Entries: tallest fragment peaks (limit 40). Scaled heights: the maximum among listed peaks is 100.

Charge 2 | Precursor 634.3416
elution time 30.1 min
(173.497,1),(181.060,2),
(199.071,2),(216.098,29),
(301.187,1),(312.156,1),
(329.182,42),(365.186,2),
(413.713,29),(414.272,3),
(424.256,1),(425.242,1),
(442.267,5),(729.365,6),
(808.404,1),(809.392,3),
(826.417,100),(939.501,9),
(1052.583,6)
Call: SQLLPPTQNNR
Estimated confidence: 90%
PTMs: none
Mass error: +0.5 ppm
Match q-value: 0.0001
Peaks accounted for:
(173.497,1) [n/a],(181.060,2) [n/a],
(199.071,2) [b_2-NH3+],(216.098,29) [b_2+],
(301.187,1) [a_3+],(312.156,1) [b_3-NH3+],
(329.182,42) [b_3+],(365.186,2) [y_6++],
(413.713,29) [y_7++],(414.272,3) [a_4+],
(424.256,1) [b_4-H2O+],(425.242,1) [b_4-NH3+],
(442.267,5) [b_4+],(729.365,6) [y_6+],
(808.404,1) [y_7-H2O+],(809.392,3) [y_7-NH3+],
(826.417,100) [y_7+],(939.501,9) [y_8+],
(1052.583,6) [y_9+]

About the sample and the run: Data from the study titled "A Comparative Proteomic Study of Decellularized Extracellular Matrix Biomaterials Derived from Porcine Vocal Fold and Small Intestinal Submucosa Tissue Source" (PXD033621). The specimen is from Sus scrofa. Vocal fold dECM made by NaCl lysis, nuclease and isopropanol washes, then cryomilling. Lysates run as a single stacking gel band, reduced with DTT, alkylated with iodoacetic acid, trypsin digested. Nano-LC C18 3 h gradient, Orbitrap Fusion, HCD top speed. Recorded for this sample: material: small intestinal submucosa; treatment: decellularized (commercial). The peptides result from digestion with trypsin. Recorded on Orbitrap Fusion.